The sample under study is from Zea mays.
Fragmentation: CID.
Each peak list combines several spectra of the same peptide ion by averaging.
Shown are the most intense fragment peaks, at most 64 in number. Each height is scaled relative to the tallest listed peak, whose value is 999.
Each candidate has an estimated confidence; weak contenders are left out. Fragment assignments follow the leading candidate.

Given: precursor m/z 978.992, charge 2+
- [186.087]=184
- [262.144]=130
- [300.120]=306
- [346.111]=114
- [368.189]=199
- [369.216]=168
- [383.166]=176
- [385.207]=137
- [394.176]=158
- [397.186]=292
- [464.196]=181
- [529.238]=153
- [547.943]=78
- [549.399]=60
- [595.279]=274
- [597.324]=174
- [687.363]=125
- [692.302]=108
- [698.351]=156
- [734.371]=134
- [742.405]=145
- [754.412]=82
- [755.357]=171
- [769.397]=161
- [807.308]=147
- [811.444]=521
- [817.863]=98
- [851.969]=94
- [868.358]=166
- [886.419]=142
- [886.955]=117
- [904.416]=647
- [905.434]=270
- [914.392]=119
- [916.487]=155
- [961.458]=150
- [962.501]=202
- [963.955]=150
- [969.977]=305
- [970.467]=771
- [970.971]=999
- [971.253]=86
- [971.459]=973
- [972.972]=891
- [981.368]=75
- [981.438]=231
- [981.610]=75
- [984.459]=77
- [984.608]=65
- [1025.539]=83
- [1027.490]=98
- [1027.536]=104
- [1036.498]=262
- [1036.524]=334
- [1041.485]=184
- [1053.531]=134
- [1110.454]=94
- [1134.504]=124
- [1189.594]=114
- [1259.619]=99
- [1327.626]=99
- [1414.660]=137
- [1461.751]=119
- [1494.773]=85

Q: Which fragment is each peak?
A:
262.14: y2 +SR
464.20: y4 +SD
904.42: y8
1041.49: y9 +H
1259.62: y11 +AF
886.42: y16 2+
186.09: b2 +QG
300.12: b3 +N
597.32: b6 +ILA
698.35: b7 +T
769.40: b8 +A
916.49: b9 +F
1053.53: b10 +H
1414.66: y13-NH3
1036.52: b10-NH3
1025.54: a10
969.98: precursor-H2O 2+
970.47: precursor-NH3 2+
905.43: y8 M+1
970.97: precursor-NH3 2+ M+1
971.46: precursor-NH3 2+ M+2

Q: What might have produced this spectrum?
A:
- QGNILATAFHPELTSDSR (0.98)

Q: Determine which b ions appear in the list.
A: b2, b3, b6, b7, b8, b9 and b10.

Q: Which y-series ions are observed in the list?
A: y2, y4, y8, y9, y11 and y16.

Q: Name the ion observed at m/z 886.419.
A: What appears at m/z 886.419 is y16 2+, namely the last 16 residues (NILATAFHPELTSDSR), charge 2+.